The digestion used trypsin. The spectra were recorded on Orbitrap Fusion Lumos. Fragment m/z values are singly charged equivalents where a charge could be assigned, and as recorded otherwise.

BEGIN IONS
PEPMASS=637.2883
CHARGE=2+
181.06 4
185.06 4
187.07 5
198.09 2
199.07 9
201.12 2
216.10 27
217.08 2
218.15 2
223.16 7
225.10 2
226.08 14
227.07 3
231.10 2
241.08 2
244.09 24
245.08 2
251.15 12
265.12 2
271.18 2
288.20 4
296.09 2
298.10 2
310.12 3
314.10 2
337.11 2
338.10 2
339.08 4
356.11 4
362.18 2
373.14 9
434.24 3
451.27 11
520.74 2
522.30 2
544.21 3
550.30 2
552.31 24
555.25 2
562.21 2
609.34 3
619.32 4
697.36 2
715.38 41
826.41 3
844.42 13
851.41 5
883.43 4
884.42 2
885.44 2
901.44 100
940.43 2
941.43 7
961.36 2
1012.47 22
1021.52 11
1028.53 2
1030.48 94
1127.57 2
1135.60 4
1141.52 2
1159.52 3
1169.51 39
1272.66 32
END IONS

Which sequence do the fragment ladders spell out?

The precursor m/z of 637.2883 at charge 2+ translates to a neutral mass of 1272.562 Da.

y ladder as read from the C-terminus, with water plus a proton (19.018) as the base:
y2 288.20: +269.18 = a gap that may be L/I + R (this step gives no order)
y3 451.27: +163.07 = Y
y4 552.31: +101.04 = T
y5 715.38: +163.07 = Y
y6 844.42: +129.04 = E
y7 901.44: +57.02 = G
y8 1030.48: +129.04 = E
y9 1159.52: +129.04 = E
Step from the final y ion to the whole peptide (MH+): 114.05 = N

From the N-terminus, the b series, with one proton (1.007) as its origin:
b2 244.09: +243.08 = a gap that may be D + Q, or E + N, or G + W (this step gives no order)
b3 373.14: +129.05 = E

Putting the steps together: NEEGEYTY[gap 269.18]. This is not a full sequence.

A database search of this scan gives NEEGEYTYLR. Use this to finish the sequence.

269.18: LR, 269.185 by calculation
Its calculated mass is 1272.562 Da, and the precursor gives 1272.562.

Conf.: firm
Fragment ions:
mz,ion
187.07,internal-EG
216.10,a2
226.08,b2-H2O
227.07,b2-NH3
244.09,b2
265.12,internal-YT
271.18,y2-NH3
288.20,y2
356.11,b3-NH3
373.14,b3
434.24,y3-NH3
451.27,y3
552.31,y4
697.36,y5-H2O
715.38,y5
826.41,y6-H2O
844.42,y6
883.43,y7-H2O
884.42,y7-NH3
901.44,y7
1012.47,y8-H2O
1030.48,y8
1141.52,y9-H2O
1159.52,y9